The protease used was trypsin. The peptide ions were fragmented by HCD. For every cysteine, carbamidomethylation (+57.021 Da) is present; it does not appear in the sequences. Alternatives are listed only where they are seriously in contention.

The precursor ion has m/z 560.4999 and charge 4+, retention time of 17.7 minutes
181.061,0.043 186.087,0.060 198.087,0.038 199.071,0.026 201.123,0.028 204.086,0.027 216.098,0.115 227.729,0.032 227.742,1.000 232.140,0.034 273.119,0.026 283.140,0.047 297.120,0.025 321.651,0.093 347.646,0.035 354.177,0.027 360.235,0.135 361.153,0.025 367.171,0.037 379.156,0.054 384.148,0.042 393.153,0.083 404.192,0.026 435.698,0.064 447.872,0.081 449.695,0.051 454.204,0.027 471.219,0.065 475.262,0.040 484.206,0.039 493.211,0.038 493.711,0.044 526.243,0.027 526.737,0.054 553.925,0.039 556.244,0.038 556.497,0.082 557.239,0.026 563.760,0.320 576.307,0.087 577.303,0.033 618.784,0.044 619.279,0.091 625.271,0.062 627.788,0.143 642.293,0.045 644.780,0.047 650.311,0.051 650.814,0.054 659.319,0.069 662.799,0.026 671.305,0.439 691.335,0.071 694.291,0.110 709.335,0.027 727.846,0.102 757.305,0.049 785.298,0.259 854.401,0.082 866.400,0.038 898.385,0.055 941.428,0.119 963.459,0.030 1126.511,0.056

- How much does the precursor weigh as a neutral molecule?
  2237.970 Da, where the mass equals 4 times (m/z − 1.00728).

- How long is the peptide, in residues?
  Residues: 22.

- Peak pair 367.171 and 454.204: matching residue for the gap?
  Measured gap 87.033 versus residue mass 87.032: a match to serine (S).

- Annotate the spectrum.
  y2 +GR: 232.140
y3 +K: 360.235
y4 +D: 475.262
y5 +T: 576.307
y6 +D: 691.335
y7 +Y: 854.401
y8 +S: 941.428
y8 2+: 471.219
y10 +GQ: 1126.511
y10 2+: 563.760
y11 2+ +Q: 627.788
y12 2+ +S: 671.305
y12 3+: 447.872
y13 2+ +I: 727.846
b4: 367.171
b5 +S: 454.204
b8 +GGG: 625.271
b9 +C: 785.298
b9 2+: 393.153
b10 +I: 898.385
b10 2+: 449.695
b11 2+ +S: 493.211
b12 2+ +Q: 557.239
y9-H2O 2+: 526.243
y9-NH3 2+: 526.737
y11-H2O 2+: 618.784
y11-NH3 2+: 619.279
b9-H2O 2+: 384.148
b11-H2O 2+: 484.206
a9: 757.305
p-NH3 4+: 556.244
internal QG: 186.087
internal SQ-H2O: 198.087
internal IS: 201.123
internal SQ: 216.098
internal SQG: 273.119
internal CIS: 361.153
b11 2+ isotope: 493.711
p-NH3 4+ isotope: 556.497

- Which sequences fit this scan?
  #1 ATGHSGGGCISQGQSYDTDKGR (confidence 0.99)

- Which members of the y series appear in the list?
  y2, y3, y4, y5, y6, y7, y8, y10, y11, y12 and y13.